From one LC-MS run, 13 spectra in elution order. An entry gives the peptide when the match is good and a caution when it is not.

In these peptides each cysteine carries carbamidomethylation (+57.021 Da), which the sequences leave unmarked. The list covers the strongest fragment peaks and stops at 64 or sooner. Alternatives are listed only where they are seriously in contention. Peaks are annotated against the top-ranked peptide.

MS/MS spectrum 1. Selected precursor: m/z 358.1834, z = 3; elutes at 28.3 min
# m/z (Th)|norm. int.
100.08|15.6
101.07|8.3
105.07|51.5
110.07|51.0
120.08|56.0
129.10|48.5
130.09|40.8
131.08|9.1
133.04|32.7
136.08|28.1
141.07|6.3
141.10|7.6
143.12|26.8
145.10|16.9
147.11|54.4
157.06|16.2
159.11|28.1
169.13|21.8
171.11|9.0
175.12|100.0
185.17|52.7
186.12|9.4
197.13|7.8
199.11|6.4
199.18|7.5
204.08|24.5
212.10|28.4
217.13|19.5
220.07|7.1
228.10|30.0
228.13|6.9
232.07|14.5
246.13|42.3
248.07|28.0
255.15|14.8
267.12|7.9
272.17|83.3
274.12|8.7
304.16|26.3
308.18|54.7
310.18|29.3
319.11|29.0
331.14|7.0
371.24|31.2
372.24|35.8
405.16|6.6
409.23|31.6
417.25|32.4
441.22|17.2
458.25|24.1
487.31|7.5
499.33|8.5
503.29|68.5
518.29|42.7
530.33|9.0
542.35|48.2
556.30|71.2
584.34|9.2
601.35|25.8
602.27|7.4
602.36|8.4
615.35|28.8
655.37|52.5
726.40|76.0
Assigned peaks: 175.12 y1 | 272.17 y2 | 409.23 y3 | 556.30 y4 | 655.37 y5 | 726.40 y6 | 255.15 y2-NH3 | 159.11 a2 | 319.11 internal SCA | 331.14 internal CAV | 110.07 Imm-H | 120.08 Imm-F | 133.04 Imm-C(cam)
Assignment: VSCAVFHPR
Reliability: firm
Theoretical neutral mass: 1071.5284 Da
Intensity explained: 35%
Organism: Homo sapiens
Observed mass: 1071.528 Da

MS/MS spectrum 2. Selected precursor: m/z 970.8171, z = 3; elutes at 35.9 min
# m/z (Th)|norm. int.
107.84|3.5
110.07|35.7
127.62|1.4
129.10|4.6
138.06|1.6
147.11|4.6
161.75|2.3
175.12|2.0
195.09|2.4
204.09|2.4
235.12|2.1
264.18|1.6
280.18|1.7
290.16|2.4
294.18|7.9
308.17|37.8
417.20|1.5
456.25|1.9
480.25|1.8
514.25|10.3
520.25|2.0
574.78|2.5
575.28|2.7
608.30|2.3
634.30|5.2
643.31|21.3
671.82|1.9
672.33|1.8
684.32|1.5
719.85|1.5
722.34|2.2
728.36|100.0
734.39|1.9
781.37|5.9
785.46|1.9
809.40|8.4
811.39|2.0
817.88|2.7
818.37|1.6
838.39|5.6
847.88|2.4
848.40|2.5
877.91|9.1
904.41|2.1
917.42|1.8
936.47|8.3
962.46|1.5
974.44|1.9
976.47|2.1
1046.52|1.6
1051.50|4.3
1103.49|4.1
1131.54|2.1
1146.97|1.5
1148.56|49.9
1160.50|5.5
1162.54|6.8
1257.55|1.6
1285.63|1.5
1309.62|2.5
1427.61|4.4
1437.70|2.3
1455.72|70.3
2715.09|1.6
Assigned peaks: no ion series assigned
Assignment: unidentified
Observed mass: 2909.429 Da

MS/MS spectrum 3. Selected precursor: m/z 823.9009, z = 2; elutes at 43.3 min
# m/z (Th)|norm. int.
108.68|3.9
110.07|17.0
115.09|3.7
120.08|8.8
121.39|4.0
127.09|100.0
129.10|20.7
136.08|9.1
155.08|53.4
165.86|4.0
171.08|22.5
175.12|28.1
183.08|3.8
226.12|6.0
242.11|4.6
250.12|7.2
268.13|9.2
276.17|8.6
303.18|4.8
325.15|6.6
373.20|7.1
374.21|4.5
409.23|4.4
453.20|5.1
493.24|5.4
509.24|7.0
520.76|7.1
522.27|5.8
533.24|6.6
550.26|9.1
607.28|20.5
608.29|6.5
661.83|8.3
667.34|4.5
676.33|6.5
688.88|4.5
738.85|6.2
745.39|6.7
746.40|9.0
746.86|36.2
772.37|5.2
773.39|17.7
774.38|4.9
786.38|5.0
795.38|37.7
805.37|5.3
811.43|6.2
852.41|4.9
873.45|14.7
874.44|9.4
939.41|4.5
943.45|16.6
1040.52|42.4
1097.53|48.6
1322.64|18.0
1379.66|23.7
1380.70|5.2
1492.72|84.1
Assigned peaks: 175.12 y1 | 676.33 y6 | 773.39 y7 | 943.45 y9 | 1040.52 y10 | 520.76 y10++ | 1097.53 y11 | 1322.64 y13 | 661.83 y13++ | 1379.66 y14 | 1492.72 y15 | 746.86 y15++ | 795.38 y16++ | 155.08 b2 | 268.13 b3 | 325.15 b4 | 550.26 b6 | 607.28 b7 | 786.38 y16-H2O++ | 250.12 b3-H2O | 533.24 b6-NH3 | 127.09 a2 | 522.27 a6 | 171.08 internal P(ox)G | 226.12 internal PQ | 242.11 internal GPS | 120.08 Imm-F
Assignment: GPP(ox)GPQGPP(ox)GPP(ox)GPSFR
Reliability: tentative
Lower-ranked matches: GPP(ox)GPQGPP(ox)GPPGP(ox)SFR, speculative
Observed mass: 1645.787 Da

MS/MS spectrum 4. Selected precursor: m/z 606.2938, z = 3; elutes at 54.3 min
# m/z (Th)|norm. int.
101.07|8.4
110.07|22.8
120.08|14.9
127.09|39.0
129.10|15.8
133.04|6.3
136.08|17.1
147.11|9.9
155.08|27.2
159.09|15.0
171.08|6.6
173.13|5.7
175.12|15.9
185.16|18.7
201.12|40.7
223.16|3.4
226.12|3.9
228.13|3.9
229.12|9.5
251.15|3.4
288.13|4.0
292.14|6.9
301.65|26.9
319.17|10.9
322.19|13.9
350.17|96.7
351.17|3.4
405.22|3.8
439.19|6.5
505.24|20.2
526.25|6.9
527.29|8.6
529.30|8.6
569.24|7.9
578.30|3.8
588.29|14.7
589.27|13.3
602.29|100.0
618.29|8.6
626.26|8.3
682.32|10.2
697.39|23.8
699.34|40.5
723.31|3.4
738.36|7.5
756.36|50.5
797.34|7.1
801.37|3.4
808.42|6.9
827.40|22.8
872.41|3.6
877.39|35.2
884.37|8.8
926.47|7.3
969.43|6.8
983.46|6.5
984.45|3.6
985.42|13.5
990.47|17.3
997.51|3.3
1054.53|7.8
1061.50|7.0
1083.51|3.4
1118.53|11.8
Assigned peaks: 175.12 y1 | 319.17 y3 | 505.24 y5 | 602.29 y6 | 301.65 y6++ | 699.34 y7 | 350.17 y7++ | 756.36 y8 | 827.40 y9 | 997.51 y11 | 155.08 b2 | 569.24 b6 | 626.26 b7 | 723.31 b8 | 877.39 b10 | 990.47 b11 | 1061.50 b12 | 1118.53 b13 | 682.32 y7-NH3 | 926.47 b11-CH4SO | 1054.53 b13-CH4SO | 127.09 a2 | 171.08 internal P(ox)G | 226.12 internal AGP
Assignment: GPP(ox)GPM(ox)GPPGLAGPPGESGR
Reliability: speculative
Lower-ranked matches: GPP(ox)GP(ox)MGPPGLAGPPGESGR, speculative; GP(ox)P(ox)GPMGPPGLAGPPGESGR, speculative
Observed mass: 1815.860 Da

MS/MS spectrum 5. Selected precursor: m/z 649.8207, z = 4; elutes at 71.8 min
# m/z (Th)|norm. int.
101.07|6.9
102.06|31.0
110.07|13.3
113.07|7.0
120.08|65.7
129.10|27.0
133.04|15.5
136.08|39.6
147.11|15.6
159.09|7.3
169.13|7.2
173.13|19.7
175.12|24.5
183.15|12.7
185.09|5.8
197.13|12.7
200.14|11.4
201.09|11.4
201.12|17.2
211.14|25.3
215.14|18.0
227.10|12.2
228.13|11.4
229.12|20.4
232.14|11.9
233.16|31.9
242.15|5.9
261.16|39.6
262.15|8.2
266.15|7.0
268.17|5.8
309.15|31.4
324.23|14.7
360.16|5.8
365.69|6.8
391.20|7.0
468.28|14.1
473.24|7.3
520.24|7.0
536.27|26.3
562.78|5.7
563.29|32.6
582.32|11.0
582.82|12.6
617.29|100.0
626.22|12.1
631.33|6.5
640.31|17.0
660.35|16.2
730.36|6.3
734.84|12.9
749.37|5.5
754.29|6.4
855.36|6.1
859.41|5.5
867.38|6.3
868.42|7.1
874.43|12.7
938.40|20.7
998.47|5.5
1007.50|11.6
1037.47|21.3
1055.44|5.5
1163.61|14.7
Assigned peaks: 175.12 y1 | 391.20 y3 | 520.24 y4 | 617.29 y5 | 309.15 y5++ | 730.36 y6 | 365.69 y6++ | 859.41 y7 | 229.12 b2 | 360.16 b3 | 473.24 b4 | 1163.61 b10 | 582.32 b10++ | 536.27 b14+++ | 868.42 b15++ | 201.12 a2 | 660.35 internal PHSQIP | 101.07 Imm-Q | 102.06 Imm-E | 110.07 Imm-H | 133.04 Imm-C(cam) | 582.82 b10++ isotope
Assignment: VEMLKPHSQIPVSCEELPEESR picked at isotope +2
Reliability: firm
Theoretical neutral mass: 2593.2516 Da
Intensity explained: 38%
Organism: Homo sapiens
Observed mass: 2595.254 Da (M+2 peak)

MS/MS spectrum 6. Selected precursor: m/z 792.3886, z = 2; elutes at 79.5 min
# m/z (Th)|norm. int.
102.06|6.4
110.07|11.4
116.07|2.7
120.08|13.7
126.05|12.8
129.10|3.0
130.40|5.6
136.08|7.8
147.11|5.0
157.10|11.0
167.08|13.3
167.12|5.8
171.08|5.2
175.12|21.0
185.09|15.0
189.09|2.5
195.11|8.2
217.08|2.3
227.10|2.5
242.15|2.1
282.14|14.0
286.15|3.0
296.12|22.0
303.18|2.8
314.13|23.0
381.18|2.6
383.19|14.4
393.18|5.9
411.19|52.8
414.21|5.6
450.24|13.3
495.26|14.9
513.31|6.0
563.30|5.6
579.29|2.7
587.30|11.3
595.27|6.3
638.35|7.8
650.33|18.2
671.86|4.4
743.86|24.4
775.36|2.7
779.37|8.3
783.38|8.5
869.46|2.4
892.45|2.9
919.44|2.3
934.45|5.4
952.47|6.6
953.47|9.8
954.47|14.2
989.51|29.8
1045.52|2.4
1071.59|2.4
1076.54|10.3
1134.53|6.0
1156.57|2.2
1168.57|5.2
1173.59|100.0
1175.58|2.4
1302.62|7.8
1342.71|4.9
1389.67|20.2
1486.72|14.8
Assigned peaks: 175.12 y1 | 303.18 y2 | 450.24 y3 | 579.29 y4 | 650.33 y5 | 779.37 y6 | 892.45 y7 | 989.51 y8 | 495.26 y8++ | 1076.54 y9 | 1173.59 y10 | 587.30 y10++ | 1389.67 y12 | 1486.72 y13 | 743.86 y13++ | 195.11 b2 | 282.14 b3 | 411.19 b4 | 595.27 b6 | 934.45 b9 | 1134.53 b11 | 286.15 y2-NH3 | 1156.57 y10-NH3 | 393.18 b4-H2O | 167.12 a2 | 383.19 a4 | 783.38 prec-H2O++ | 157.10 internal PS-CO | 167.08 internal PS-H2O | 185.09 internal PS | 189.09 internal SE-CO | 217.08 internal SE | 227.10 internal EP | 296.12 internal PSE-H2O | 314.13 internal PSE | 102.06 Imm-E | 120.08 Imm-F
Assignment: PPSEPSPLEAEFQR
Reliability: firm
Theoretical neutral mass: 1582.7627 Da
Intensity explained: 78%
Organism: Homo sapiens
Observed mass: 1582.763 Da

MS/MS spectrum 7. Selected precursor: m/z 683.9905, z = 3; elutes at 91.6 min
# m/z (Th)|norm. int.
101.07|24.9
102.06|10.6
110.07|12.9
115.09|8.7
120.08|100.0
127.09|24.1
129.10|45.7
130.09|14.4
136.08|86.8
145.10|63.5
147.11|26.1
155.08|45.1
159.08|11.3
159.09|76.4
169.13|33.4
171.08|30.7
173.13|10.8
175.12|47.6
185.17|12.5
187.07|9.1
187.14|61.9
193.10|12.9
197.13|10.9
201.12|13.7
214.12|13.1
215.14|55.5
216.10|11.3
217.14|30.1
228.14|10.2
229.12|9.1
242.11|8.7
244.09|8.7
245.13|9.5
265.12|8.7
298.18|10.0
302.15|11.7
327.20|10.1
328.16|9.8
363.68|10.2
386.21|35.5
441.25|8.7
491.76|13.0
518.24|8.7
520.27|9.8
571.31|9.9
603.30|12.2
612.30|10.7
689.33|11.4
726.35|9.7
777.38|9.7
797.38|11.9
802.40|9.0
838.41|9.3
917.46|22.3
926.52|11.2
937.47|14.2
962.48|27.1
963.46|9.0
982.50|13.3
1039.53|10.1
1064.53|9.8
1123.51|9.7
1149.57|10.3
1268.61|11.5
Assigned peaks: no ion series assigned
Assignment: none found
Observed mass: 2048.950 Da

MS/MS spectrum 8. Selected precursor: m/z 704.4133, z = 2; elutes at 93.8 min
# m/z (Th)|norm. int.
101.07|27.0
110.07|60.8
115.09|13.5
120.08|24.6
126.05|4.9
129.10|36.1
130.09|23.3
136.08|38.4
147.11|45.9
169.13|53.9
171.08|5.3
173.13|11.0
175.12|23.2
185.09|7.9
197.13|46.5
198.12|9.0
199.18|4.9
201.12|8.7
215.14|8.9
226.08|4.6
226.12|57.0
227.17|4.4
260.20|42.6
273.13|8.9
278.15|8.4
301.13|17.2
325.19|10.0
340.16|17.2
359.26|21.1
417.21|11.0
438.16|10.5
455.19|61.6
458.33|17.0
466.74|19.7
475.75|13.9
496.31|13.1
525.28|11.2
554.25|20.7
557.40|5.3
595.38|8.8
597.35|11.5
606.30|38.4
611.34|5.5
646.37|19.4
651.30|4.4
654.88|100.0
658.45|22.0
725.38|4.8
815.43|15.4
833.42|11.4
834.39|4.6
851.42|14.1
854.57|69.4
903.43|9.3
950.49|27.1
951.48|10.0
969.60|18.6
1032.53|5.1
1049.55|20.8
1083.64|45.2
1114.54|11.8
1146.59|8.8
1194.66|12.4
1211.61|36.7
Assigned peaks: 147.11 y1 | 260.20 y2 | 359.26 y3 | 458.33 y4 | 557.40 y5 | 658.45 y6 | 854.57 y8 | 969.60 y9 | 1083.64 y10 | 654.88 y12++ | 197.13 b2 | 325.19 b3 | 554.25 b5 | 651.30 b6 | 851.42 b8 | 950.49 b9 | 1049.55 b10 | 129.10 y1-H2O | 130.09 y1-NH3 | 1194.66 y11-NH3 | 597.35 y11-H2O++ | 646.37 y12-NH3++ | 833.42 b8-H2O | 834.39 b8-NH3 | 1032.53 b10-NH3 | 169.13 a2 | 173.13 internal VT-CO | 198.12 internal PQ-CO | 201.12 internal VT | 226.12 internal PQ | 340.16 internal PQN | 455.19 internal PQND | 496.31 internal PVTVV | 595.38 internal PVTVVV | 101.07 Imm-Q
Assignment: VPQNDPVTVVVLK
Reliability: firm
Theoretical neutral mass: 1406.8133 Da
Intensity explained: 68%
Organism: Homo sapiens
Observed mass: 1406.812 Da

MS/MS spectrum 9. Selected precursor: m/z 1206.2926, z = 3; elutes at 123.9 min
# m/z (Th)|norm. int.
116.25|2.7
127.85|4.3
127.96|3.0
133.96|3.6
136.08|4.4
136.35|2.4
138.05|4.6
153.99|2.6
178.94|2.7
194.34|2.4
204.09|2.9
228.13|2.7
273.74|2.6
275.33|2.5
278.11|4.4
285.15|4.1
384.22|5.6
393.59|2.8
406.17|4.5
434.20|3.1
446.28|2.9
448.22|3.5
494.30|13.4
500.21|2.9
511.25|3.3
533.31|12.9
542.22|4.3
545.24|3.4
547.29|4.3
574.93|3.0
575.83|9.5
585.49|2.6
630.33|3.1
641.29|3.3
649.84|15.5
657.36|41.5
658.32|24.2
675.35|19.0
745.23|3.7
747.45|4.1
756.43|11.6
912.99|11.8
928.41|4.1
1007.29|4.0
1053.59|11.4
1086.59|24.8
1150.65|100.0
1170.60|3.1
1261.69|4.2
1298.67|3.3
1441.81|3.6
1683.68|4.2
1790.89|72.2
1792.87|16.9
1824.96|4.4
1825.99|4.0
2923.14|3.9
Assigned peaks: no ion series assigned
Assignment: unidentified
Observed mass: 3615.856 Da

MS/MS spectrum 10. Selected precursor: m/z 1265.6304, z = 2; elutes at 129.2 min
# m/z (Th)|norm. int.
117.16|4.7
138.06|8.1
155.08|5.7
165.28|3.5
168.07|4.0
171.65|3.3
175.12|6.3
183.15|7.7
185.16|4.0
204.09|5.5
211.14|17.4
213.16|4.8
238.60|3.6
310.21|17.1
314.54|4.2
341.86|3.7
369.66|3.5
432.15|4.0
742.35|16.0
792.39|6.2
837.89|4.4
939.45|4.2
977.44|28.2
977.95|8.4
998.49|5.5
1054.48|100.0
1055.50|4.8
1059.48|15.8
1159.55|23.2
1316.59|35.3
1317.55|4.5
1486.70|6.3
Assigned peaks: 175.12 y1 | 742.35 y7 | 1059.48 y10 | 1316.59 y13 | 1486.70 y15 | 977.44 y20++ | 1054.48 y22++ | 1159.55 y24++ | 213.16 b2 | 310.21 b3 | 185.16 a2 | 155.08 internal PG | 183.15 internal PL-CO | 211.14 internal PL
Assignment: IVPLPGPP(ox)GAEGLP(ox)GSP(ox)GFP(ox)GPQGDR
Reliability: speculative
Observed mass: 2529.246 Da

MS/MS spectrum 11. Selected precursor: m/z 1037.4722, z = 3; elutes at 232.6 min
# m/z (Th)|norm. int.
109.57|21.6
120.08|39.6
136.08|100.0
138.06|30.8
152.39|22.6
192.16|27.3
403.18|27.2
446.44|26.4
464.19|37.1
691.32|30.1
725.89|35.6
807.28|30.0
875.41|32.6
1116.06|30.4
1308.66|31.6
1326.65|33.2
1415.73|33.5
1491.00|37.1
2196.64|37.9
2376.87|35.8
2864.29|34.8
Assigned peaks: 2864.29 y25 | 691.32 b12++ | 120.08 Imm-F
Assignment: MLDMSFKDAERGDDTSCENLLDAFSIK picked at isotope +2
Reliability: speculative
Observed mass: 3109.395 Da (M+2 peak)

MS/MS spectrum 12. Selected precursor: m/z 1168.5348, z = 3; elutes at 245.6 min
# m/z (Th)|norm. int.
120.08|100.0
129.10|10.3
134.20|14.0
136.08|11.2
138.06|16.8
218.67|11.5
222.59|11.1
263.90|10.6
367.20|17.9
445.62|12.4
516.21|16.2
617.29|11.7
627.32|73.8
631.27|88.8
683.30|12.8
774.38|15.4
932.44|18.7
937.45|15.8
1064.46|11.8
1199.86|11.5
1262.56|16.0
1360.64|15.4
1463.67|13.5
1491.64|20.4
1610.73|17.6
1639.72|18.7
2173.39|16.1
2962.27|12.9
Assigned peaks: 367.20 y3 | 627.32 y5 | 774.38 y6 | 937.45 y7 | 932.44 y16++ | 516.21 b4 | 129.10 y1-H2O | 120.08 Imm-F | 136.08 Imm-Y
Assignment: RDEDAENLGNFVMFPAN(deam)GNIDLMYFPYYGK picked at isotope +2
Reliability: fair
Lower-ranked matches: RDEDAENLGNFVMFPANGN(deam)IDLMYFPYYGK picked at isotope +2, speculative
Organism: Homo sapiens
Observed mass: 3502.583 Da (M+2 peak)

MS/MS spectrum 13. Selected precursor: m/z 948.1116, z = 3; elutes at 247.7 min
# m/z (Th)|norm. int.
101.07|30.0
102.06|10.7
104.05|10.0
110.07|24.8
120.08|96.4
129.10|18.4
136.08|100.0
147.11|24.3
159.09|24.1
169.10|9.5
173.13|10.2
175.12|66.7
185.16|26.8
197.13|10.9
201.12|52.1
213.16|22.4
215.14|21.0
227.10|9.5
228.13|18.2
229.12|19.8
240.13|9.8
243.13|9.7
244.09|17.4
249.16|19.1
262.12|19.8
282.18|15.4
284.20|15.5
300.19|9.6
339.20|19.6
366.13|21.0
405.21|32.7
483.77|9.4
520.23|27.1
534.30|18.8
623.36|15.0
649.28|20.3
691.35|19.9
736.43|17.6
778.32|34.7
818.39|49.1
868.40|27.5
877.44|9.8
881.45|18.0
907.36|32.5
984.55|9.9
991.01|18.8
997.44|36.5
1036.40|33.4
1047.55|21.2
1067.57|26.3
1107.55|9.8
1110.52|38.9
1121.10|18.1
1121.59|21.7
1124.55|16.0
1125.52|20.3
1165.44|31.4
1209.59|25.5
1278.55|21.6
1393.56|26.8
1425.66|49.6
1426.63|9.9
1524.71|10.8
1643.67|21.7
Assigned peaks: 175.12 y1 | 405.21 y3 | 520.23 y4 | 649.28 y5 | 778.32 y6 | 907.36 y7 | 1036.40 y8 | 1165.44 y9 | 1278.55 y10 | 1393.56 y11 | 1643.67 y13 | 282.18 b3 | 623.36 b7 | 736.43 b8 | 984.55 b10 | 1067.57 b11-H2O | 169.10 internal PA | 173.13 internal IS-CO | 197.13 internal LT-H2O | 201.12 internal IS | 215.14 internal LT | 228.13 internal AVG | 229.12 internal DL | 243.13 internal LE | 366.13 internal SYD | 101.07 Imm-Q | 102.06 Imm-E | 120.08 Imm-F | 136.08 Imm-Y
Assignment: LPAVGGQLTFTISYDLEEEEEDTER picked at isotope +1
Reliability: firm
Theoretical neutral mass: 2840.3240 Da
Intensity explained: 54%
Organism: Homo sapiens
Observed mass: 2841.313 Da (M+1 peak)

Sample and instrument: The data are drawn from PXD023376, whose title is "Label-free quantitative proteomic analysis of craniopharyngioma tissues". Organism(s): Homo sapiens. Frozen tumor tissue digested with trypsin; label-free nanoLC-MS/MS on Ultimate 3000 RSLC with EASY-Spray C18 50 cm column coupled to Q Exactive Plus, data-dependent top-15 HCD acquisition. The sample: material: tumor tissue; clinical group: papillary craniopharyngioma. The digestion used trypsin. Instrument used: Q Exactive Plus. Fragmentation used: HCD.